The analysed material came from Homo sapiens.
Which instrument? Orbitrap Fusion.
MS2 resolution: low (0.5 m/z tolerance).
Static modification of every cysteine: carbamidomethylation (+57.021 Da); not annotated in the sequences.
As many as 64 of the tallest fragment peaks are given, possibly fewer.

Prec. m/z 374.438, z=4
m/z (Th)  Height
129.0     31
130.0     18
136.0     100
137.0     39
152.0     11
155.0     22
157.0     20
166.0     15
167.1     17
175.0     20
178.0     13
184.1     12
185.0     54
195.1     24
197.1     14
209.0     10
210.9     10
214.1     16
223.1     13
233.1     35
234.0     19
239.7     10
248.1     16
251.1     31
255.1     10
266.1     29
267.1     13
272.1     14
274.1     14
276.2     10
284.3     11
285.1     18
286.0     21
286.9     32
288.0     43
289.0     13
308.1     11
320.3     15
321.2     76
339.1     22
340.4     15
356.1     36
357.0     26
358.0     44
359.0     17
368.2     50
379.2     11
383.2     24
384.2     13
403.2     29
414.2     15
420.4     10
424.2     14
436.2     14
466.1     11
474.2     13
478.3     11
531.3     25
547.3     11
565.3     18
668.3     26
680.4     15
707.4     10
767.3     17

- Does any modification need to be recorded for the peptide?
  Yes, report a heavy SILAC label on K12 and a heavy SILAC label on R13.

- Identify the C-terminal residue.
  Residue: arginine (R).

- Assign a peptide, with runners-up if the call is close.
  IIHGSGYSDEDK[+8.0142]R[+10.0083] - 0.98

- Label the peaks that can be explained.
  136.0 [immonium Y] | 321.2 [y2] | 185.0 [y1] | 403.2 [b4-H2O] | 565.3 [y4 or b6] | 767.3 [y6] | 680.4 [y5] | 436.2 [y3] | 466.1 [y7^2+ or b9^2+] | 547.3 [y4-H2O or b6-H2O]

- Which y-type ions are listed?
  y1, y2, y3, y5 and y6.